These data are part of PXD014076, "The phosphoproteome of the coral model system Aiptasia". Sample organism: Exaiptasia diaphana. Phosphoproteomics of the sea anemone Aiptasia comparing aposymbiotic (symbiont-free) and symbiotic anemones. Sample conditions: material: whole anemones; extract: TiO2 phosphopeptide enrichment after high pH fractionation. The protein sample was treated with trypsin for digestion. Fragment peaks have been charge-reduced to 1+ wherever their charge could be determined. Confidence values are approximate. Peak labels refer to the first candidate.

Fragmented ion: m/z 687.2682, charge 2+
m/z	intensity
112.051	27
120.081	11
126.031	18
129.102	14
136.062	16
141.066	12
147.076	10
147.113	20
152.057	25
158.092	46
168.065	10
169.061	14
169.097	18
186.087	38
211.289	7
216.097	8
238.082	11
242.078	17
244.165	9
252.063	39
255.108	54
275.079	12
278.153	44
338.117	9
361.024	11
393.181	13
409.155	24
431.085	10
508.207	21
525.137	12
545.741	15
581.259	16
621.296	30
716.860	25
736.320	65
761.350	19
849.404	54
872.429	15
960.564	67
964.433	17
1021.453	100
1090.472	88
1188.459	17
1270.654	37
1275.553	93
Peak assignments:
* 1021.453 = y9
* 1090.472 = y10-H3PO4
* 736.320 = y6
* 255.108 = b3-H3PO4
* 849.404 = y7
* 158.092 = a2
* 278.153 = y2
* 186.087 = b2
* 621.296 = y5
* 508.207 = y4
* 147.113 = y1
* 1188.459 = y10
* 964.433 = y8
* 581.259 = y11-H3PO4(2+)
* 545.741 = y10-H3PO4(2+)
* 129.102 = y1-H2O
* 169.061 = b2-NH3
* 393.181 = y3
* 525.137 = b5
Sequence: NAS(+79.97)GDIDIDDMK [confident, 99%]
Modifications: phosphorylation on S3
Chemical formula: C51H85N14O26PS
Share of listed intensity explained: 55%
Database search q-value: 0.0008
Protein match: E1 ubiquitin-activating enzyme (A0A913XYA1)
Location: 822-833
Taxon: Exaiptasia diaphana
Neutral mass: 1372.522 Da
Residues the ladder does not order: N1-A2